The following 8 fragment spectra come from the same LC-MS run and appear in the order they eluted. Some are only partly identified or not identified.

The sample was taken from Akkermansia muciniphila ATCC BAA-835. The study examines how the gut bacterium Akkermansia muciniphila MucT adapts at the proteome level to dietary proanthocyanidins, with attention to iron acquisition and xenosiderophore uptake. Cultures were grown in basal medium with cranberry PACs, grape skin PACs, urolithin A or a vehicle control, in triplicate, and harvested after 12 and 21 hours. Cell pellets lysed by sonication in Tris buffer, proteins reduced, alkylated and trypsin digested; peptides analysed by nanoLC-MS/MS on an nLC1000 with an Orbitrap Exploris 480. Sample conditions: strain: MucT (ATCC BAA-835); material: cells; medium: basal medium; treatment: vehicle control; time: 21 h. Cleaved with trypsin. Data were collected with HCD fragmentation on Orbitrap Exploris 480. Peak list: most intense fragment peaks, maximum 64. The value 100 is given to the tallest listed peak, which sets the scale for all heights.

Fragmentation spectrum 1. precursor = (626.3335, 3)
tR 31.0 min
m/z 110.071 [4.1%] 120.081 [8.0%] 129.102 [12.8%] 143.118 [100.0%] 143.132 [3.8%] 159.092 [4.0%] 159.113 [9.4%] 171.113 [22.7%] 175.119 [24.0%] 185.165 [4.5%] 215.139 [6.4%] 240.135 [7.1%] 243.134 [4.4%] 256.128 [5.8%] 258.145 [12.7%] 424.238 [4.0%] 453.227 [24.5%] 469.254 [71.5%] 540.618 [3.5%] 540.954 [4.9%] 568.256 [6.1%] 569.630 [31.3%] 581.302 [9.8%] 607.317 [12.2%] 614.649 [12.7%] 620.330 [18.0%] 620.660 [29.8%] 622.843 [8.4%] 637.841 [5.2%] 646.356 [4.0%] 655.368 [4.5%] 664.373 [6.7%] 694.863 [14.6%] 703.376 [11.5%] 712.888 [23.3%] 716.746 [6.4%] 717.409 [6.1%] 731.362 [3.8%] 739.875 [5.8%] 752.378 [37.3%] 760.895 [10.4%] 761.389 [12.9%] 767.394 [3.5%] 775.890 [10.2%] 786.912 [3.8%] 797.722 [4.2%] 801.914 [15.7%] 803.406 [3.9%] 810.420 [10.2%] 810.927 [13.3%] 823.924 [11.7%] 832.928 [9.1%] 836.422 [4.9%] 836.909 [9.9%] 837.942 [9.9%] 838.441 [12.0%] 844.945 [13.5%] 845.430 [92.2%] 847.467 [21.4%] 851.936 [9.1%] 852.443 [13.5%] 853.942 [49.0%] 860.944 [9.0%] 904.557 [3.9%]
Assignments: immonium F 120.081, a2 143.118, b2 171.113, y1 175.119, b3-H2O 240.135, b3 258.145, y3 453.227, y13³⁺ 540.618, y13³⁺ M+1 540.954, y4 568.256, y14³⁺ 569.630, y9-NH3²⁺ 581.302, parent-H2O³⁺ 620.330, parent-NH3³⁺ 620.660, y10-NH3²⁺ 637.841, y10²⁺ 646.356, b12²⁺ 655.368, y11-NH3²⁺ 694.863, y11²⁺ 703.376, b13²⁺ 712.888, y12-NH3²⁺ 752.378, y12²⁺ 760.895, y13-NH3²⁺ 801.914, y13²⁺ 810.420, y13²⁺ M+1 810.927, y14-H2O²⁺ 844.945, y14-NH3²⁺ 845.430, b15²⁺ 851.936, b15²⁺ M+1 852.443, y14²⁺ 853.942
Putative peptide: GISVDNIARLNRDFMR
Est. probability: 99%

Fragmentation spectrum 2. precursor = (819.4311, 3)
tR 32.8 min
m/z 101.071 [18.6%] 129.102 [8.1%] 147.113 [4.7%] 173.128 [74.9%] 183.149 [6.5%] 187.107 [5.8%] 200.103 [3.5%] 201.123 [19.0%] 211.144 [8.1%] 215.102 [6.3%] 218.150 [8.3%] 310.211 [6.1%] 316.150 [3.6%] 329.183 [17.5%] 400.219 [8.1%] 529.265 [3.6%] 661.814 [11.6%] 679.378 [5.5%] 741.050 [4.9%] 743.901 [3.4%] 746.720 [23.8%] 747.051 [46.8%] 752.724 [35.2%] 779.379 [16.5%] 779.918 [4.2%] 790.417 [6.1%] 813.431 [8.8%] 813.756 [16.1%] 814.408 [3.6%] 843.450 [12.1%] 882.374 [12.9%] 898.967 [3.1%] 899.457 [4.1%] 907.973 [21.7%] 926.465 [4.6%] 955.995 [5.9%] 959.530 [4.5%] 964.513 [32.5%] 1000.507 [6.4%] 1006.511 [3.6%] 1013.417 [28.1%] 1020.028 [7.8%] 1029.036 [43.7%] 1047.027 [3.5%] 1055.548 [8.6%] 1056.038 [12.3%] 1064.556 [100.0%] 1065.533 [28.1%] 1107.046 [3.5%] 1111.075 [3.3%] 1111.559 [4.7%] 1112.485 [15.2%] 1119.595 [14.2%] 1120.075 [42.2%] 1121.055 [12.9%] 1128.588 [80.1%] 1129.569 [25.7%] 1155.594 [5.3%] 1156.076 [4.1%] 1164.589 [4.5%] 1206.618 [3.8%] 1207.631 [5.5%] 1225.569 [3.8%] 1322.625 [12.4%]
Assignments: immonium Q 101.071, y1-H2O 129.102, y1 147.113, a2 173.128, internal-QA 200.103, b2 201.123, y2 218.150, b3 329.183, b4 400.219, b5 529.265, y11²⁺ 679.378, y12²⁺ 743.901, y19³⁺ 752.724, y20³⁺ 790.417, parent-H2O³⁺ 813.431, parent-NH3³⁺ 813.756, y14²⁺ 843.450, y15-H2O²⁺ 898.967, b8 899.457, y15²⁺ 907.973, y16-NH3²⁺ 955.995, y8 959.530, y16²⁺ 964.513, y17-H2O²⁺ 1020.028, y17²⁺ 1029.036, b18-NH3²⁺ 1047.027, b18²⁺ 1055.548, y18-NH3²⁺ 1056.038, y18²⁺ 1064.556, b19-H2O²⁺ 1111.075, b19-NH3²⁺ 1111.559, y19-H2O²⁺ 1119.595, b19²⁺ 1120.075, y19²⁺ 1128.588, b20²⁺ 1155.594
Putative peptide: SIQAELEQAERELAQKREEAK
Est. probability: 99%
Apparently also in the isolation window: DVTPLVMCPTEYNR, charge 2, m/z 819.39; its peaks: b2 215.102, b3 316.150, y7 882.374, y8 1013.417, y9 1112.485, y10 1225.569, y11 1322.625

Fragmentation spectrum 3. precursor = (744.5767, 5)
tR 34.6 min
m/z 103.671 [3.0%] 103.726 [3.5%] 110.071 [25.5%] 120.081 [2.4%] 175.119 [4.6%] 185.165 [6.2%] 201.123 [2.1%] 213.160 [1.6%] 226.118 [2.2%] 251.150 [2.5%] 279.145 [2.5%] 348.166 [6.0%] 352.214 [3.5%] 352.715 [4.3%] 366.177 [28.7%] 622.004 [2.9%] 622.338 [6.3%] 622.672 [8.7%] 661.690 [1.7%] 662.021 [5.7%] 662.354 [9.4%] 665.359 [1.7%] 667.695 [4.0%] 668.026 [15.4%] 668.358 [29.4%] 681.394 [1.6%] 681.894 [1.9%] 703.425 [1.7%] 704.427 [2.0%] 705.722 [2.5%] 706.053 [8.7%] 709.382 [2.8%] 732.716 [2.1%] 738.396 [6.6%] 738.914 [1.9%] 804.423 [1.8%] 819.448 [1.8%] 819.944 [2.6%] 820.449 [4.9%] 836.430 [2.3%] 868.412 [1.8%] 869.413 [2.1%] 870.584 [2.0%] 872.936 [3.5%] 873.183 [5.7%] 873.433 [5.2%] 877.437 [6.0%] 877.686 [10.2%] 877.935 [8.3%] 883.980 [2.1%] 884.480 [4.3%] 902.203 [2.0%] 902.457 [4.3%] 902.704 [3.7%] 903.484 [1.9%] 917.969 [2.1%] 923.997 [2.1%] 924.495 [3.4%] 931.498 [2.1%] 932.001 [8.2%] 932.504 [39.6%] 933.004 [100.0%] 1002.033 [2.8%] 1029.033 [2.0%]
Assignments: immonium H 110.071, immonium F 120.081, y1 175.119, a2 185.165, b2 213.160, y10²⁺ 665.359, y14²⁺ 836.430, b16-H2O²⁺ 877.437, b16-H2O²⁺ M+1 877.935, y15²⁺ 917.969
Putative peptide: LVEQEEAKTSVFDHGTLYGDGIFEGIRFYNKR
Est. probability: 60%

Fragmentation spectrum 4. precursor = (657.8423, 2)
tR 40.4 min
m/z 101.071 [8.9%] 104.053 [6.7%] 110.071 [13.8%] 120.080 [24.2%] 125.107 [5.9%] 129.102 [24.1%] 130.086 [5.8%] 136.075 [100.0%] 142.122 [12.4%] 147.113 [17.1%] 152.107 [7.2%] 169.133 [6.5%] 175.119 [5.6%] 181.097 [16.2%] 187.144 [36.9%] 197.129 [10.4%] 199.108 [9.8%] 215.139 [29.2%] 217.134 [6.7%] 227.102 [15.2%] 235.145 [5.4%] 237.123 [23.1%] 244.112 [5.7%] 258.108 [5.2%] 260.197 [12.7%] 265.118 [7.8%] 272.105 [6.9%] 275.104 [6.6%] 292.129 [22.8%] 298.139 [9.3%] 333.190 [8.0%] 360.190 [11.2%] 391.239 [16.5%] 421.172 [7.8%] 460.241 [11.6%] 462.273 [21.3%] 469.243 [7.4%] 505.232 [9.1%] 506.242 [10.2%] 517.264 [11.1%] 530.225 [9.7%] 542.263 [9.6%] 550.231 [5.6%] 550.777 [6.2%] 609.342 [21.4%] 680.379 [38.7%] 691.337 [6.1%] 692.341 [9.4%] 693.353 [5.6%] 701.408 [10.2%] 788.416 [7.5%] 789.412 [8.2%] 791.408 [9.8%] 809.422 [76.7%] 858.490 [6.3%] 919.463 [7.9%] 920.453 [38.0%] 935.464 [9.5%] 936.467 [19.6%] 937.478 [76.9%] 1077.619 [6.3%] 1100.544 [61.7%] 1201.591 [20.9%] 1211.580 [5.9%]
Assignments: immonium Q 101.071, immonium M 104.053, immonium F 120.080, y1-H2O 129.102, y1-NH3 130.086, immonium Y 136.075, y1 147.113, a2 187.144, b2-H2O 197.129, b2 215.139, internal-TY-CO 237.123, internal-QE 258.108, y2 260.197, internal-TY 265.118, internal-YQ 292.129, b3-H2O 360.190, y3 391.239, internal-YQE 421.172, y8-H2O²⁺ 460.241, y4 462.273, y8²⁺ 469.243, y9-NH3²⁺ 542.263, y9²⁺ 550.777, y5 609.342, y6 680.379, y7-H2O 791.408, y7 809.422, y8-H2O 919.463, y8-NH3 920.453, y8 937.478, y9 1100.544, y10 1201.591
Putative peptide: LTYQEAFAMLK
Est. probability: 99%

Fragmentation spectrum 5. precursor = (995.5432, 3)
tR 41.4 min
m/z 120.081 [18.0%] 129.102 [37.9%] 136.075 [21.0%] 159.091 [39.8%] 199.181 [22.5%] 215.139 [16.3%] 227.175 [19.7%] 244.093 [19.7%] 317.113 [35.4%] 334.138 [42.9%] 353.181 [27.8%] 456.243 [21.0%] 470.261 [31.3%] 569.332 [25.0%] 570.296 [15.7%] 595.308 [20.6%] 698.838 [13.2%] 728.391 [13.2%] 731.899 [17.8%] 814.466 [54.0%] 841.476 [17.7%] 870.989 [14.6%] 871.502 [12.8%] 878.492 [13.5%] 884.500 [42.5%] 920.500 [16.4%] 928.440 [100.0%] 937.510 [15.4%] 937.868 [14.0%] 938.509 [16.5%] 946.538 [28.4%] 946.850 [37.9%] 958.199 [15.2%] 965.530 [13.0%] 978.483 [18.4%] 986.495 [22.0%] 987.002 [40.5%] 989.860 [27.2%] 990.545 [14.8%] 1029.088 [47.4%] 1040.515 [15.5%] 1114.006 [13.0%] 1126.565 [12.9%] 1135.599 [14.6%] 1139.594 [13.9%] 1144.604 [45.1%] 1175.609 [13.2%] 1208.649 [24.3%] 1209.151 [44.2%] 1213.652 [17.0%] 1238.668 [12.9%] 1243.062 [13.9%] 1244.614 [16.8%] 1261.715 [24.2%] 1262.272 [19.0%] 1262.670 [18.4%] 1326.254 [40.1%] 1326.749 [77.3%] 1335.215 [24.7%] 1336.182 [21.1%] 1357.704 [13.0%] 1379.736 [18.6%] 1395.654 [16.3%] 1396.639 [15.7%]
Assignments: immonium Y 136.075, immonium W 159.091, a2 199.181, b2 227.175, internal-NE 244.093, y2 334.138, internal-PPAS 353.181, internal-LNEV 456.243, b4 470.261, b5 569.332, y10-H2O²⁺ 570.296, internal-PPASIE 595.308, b14²⁺ 814.466, b15²⁺ 870.989, y8 928.440, parent-NH3³⁺ 989.860, b18²⁺ 1029.088, y20-H2O²⁺ 1135.599, y10-H2O 1139.594, y20²⁺ 1144.604, y21²⁺ 1208.649, y21²⁺ M+1 1209.151, y11 1244.614, b23²⁺ 1261.715, b24²⁺ 1326.254, b24²⁺ M+1 1326.749, y12 1357.704, y24²⁺ 1379.736
Putative peptide: ILNEVKGINRVLYDISTKPPASIEWE
Est. probability: 90%

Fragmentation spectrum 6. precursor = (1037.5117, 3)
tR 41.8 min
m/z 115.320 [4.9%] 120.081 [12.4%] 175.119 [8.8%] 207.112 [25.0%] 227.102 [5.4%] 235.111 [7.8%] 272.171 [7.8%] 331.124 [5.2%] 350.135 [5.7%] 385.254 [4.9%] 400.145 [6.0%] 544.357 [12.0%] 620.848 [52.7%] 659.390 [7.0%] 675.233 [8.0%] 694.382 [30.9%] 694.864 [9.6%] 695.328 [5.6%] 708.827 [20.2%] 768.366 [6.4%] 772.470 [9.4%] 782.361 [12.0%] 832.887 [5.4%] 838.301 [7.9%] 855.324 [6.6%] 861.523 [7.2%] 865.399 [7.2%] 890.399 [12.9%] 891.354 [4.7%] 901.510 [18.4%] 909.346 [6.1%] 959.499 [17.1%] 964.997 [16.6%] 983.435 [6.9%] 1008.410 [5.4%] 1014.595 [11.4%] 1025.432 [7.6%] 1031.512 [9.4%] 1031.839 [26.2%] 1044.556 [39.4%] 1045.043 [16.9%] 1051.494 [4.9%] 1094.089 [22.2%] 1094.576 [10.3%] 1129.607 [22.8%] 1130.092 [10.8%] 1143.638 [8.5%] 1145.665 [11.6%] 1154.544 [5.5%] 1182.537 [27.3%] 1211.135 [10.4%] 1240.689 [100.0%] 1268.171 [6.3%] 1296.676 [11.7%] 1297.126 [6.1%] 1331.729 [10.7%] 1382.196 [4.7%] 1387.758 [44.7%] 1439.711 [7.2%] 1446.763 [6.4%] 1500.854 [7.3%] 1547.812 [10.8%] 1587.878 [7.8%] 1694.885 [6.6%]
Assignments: immonium F 120.081, y1 175.119, y2 272.171, y3 385.254, b13²⁺ 708.827, b14²⁺ 782.361, b15²⁺ 832.887, y7 861.523, b8 865.399, b16²⁺ 890.399, y17²⁺ 964.997, b18²⁺ 983.435, parent-H2O³⁺ 1031.512, parent-NH3³⁺ 1031.839, b10 1051.494, y10 1145.665, a11 1154.544, b11 1182.537, y12 1331.729, y13 1446.763, y14 1547.812, y15 1694.885
Putative peptide: FGGFGRQDVSMPHFTDGEGNLSLYLLPR
Est. probability: 90%
Apparently also in the isolation window: SFDGNGNYAVGISDQSIFPEIELDQIKR, charge 3, m/z 1038.18; its peaks: b3 350.135, y4 544.357, y6 772.470, b8 855.324, y7 901.510, y8 1014.595, b10 1025.432, y9 1143.638, y10 1240.689, y11 1387.758, y13 1587.878

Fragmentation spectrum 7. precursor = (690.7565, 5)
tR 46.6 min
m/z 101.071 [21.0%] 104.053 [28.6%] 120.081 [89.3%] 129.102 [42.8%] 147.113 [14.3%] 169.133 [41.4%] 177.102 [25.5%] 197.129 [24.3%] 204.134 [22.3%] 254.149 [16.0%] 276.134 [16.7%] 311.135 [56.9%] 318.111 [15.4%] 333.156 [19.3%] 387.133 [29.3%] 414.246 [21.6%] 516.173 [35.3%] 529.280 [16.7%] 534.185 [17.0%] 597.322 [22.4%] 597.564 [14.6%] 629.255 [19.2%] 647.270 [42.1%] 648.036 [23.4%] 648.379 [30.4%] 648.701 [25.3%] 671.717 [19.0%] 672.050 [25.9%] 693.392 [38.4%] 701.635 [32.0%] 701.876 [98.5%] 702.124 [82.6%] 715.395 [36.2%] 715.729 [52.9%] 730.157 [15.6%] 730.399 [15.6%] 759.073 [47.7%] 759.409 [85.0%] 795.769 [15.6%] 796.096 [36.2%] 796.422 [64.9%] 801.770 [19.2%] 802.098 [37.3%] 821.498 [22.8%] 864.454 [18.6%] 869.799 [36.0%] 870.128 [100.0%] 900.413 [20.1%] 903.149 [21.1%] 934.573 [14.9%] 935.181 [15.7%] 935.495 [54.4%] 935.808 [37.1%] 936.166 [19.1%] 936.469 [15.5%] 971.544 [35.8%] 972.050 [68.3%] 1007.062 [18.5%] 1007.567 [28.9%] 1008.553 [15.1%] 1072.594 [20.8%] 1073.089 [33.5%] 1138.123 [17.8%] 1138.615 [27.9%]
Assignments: immonium Q 101.071, immonium M 104.053, immonium F 120.081, y1-H2O 129.102, y1 147.113, y2 204.134, internal-PVG 254.149, internal-GFA 276.134, internal-GME 318.111, internal-GFQ 333.156, b4-H2O 387.133, b5-H2O 516.173, internal-PVGFQ 529.280, b5 534.185, b6-H2O 629.255, b6 647.270, y17³⁺ 648.036, y18³⁺ 671.717, y18³⁺ M+1 672.050, y7 693.392, y19³⁺ 715.395, y19³⁺ M+1 715.729, y20³⁺ 759.073, y20³⁺ M+1 759.409, y21³⁺ 801.770, y21³⁺ M+1 802.098, y8 821.498, y23³⁺ 869.799, y23³⁺ M+1 870.128, b9 900.413, y9 934.573, y25³⁺ 935.181, y17²⁺ 971.544, y17²⁺ M+1 972.050, y18²⁺ 1007.062, y18²⁺ M+1 1007.567, y19²⁺ 1072.594, y19²⁺ M+1 1073.089, y20²⁺ 1138.123, y20²⁺ M+1 1138.615
Putative peptide: ESGMELPVGFQMMAPHFREDLLLKTGFALGK
Est. probability: 90%

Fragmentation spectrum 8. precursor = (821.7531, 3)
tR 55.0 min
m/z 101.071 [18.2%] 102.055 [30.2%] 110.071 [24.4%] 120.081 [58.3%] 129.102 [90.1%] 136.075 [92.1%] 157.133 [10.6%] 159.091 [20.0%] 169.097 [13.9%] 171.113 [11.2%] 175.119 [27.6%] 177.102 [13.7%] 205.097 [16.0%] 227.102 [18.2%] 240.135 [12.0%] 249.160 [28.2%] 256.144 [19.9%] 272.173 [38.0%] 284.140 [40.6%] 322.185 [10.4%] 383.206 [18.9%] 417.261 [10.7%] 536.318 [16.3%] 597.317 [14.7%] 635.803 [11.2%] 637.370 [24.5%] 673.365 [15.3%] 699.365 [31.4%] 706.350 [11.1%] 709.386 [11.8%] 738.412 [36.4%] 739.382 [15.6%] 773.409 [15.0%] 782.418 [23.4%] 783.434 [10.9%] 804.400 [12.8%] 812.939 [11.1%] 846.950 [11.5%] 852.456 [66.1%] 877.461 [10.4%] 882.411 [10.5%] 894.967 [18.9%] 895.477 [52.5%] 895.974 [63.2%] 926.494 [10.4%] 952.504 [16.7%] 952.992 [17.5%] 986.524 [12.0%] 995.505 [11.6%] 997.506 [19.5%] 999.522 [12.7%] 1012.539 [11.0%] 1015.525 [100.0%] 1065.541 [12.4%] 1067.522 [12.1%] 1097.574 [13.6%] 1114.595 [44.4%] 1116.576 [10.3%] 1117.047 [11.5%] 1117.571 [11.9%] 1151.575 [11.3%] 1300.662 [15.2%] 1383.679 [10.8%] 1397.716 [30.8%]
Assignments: immonium E 102.055, immonium F 120.081, immonium Y 136.075, immonium W 159.091, internal-AP 169.097, y1 175.119, a2 177.102, b2 205.097, internal-PW-CO 256.144, internal-PW 284.140, y2 322.185, internal-PWV 383.206, y3-H2O 417.261, y4 536.318, y5 637.370, y11²⁺ 699.365, y6 738.412, y13-H2O²⁺ 782.418, y7 852.456, b8 882.411, y8-H2O 997.506, y8 1015.525, y9-NH3 1097.574, y9 1114.595, y10 1300.662, y11 1397.716
Putative peptide: GFTSNEVFLAPWVYNTTTIFR
Est. probability: 99%